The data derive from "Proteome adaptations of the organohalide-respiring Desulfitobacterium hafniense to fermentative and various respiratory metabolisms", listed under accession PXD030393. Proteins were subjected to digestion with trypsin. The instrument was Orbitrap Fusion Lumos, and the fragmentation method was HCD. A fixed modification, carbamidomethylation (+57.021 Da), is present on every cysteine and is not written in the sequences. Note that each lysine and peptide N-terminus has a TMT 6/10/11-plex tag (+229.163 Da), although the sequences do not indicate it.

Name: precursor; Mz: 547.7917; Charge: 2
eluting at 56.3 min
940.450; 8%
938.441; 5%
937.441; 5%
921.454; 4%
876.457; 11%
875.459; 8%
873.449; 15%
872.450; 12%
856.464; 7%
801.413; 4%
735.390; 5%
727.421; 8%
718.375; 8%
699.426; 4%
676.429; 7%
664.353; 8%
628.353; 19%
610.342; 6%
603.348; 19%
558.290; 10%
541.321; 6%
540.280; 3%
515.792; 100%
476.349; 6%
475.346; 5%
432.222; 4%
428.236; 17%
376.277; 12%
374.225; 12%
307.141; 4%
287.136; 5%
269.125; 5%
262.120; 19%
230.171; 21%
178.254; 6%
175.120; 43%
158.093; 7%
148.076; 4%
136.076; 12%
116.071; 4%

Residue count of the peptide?
Residue count: 7.

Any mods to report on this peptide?
Yes, it is modified: oxidation on M1.

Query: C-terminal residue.
Arginine [R].

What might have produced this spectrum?
M(+15.99)DISVER
Chance of being right: 0.95

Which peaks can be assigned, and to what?
158.09 y1-NH3+
175.12 y1+
230.17 tag ion
287.14 y2-NH3+
428.24 b2-CH4SO+
515.79 precursor-CH4SO++
541.32 b3-CH4SO+
603.35 y5+
628.35 b4-CH4SO+
718.38 y6+
727.42 b5-CH4SO+
856.46 b6-CH4SO+

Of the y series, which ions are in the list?
y1, y5 and y6.